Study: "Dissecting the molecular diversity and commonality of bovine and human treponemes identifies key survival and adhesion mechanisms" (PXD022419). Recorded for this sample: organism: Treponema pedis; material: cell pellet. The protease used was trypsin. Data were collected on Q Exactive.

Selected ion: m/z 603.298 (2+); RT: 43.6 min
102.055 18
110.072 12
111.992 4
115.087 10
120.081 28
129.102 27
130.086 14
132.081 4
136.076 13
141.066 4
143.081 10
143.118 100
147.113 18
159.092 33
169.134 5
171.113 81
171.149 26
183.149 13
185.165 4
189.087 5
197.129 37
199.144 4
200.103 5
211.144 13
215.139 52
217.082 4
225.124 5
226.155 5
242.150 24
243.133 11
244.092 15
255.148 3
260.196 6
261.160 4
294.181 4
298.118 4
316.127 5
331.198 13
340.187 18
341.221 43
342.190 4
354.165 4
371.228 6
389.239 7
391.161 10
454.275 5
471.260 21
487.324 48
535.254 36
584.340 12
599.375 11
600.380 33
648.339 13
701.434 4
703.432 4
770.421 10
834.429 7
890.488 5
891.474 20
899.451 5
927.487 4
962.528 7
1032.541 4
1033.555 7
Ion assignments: a1 at 102.055, y1-H2O at 129.102, y1-NH3 at 130.086, y1 at 147.113, imm. W at 159.092, a2 at 215.139, b2-H2O at 225.124, y2-H2O at 226.155, b2 at 243.133, y3 at 331.198, b3-H2O at 354.165, y5 at 535.254, y6-CH4SO at 584.340, y6 at 648.339, y7-CH4SO at 770.421
Ranking:
  ELEWIGM[+15.9949]SPK | 99%
Modifications: oxidation on M7
Matched intensity: 27%
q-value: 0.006
Order taken from the database: E1-L2, E3-W4, G6-M7, S8-P9